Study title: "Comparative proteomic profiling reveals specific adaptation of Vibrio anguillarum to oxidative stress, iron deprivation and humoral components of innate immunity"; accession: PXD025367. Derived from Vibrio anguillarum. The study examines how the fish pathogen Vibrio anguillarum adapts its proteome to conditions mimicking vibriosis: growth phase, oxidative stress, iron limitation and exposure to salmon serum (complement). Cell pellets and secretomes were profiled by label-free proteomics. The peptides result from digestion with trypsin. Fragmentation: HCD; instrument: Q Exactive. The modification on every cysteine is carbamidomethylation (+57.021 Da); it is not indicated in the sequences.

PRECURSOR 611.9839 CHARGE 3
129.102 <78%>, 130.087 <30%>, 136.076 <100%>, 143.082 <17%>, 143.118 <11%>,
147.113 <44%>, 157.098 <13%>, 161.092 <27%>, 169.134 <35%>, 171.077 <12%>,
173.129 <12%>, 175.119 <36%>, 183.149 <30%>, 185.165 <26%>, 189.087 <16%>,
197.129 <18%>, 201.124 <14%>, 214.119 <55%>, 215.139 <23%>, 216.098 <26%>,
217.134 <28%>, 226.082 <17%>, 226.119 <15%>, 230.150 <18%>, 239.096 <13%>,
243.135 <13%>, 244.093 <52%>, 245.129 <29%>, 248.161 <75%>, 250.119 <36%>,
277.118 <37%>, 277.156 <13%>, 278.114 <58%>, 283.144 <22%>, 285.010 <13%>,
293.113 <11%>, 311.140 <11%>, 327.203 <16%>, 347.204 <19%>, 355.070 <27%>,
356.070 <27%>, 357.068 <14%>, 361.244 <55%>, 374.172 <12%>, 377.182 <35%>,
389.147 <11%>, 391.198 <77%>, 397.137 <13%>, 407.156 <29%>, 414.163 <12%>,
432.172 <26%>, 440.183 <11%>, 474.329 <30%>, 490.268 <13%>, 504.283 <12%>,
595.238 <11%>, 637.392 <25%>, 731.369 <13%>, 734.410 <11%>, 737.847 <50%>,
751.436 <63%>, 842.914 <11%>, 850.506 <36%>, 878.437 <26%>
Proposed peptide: STNEYFELVNYLLTK
Match confidence: 99%
Modified residues: none
Chemical formula: C85H128N18O27
Calculated monoisotopic mass: 1832.9196 Da
Precursor mass error: +5.6 ppm
Explained intensity: 49%
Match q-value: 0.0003
Neutral mass: 1832.930 Da
Residues whose order the peaks leave open: S1-T2, N3-E4, F6-L8
Marked peaks: 129.102 = y1-H2O, 130.087 = y1-NH3, 136.076 = immonium Y, 147.113 = y1, 161.092 = a2, 171.077 = b2-H2O, 189.087 = b2, 230.150 = y2-H2O, 248.161 = y2, 327.203 = int(LVN), 361.244 = y3, 377.182 = int(VNY), 389.147 = int(NEY-H2O), 391.198 = int(NYL), 407.156 = int(NEY), 414.163 = b4-H2O, 432.172 = b4, 440.183 = int(EYF), 474.329 = y4, 490.268 = int(LVNY), 504.283 = int(NYLL), 595.238 = b5, 637.392 = y5, 734.410 = y6-NH3, 751.436 = y6, 850.506 = y7